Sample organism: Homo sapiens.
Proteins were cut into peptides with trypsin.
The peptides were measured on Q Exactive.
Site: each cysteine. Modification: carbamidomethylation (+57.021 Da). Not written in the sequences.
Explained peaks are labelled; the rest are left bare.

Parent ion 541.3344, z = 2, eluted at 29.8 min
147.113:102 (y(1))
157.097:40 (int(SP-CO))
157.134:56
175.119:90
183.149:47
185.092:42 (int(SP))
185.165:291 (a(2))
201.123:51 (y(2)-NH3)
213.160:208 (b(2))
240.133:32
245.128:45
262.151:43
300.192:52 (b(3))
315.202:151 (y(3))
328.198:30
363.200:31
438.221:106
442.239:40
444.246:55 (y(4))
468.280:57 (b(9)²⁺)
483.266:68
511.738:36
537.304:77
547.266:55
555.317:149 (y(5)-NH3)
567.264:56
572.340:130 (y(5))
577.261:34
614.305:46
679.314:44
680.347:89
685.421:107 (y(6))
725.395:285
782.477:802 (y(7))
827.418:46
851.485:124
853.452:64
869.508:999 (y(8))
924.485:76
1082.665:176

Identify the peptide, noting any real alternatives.
VLSPIKEPAK
Confidence: 99%
Could also be: -

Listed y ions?
y1, y3, y4, y5, y6, y7 and y8.

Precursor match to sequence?
We calculate m/z 541.3344, so the error is 0.0 ppm.

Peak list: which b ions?
b2, b3 and b9.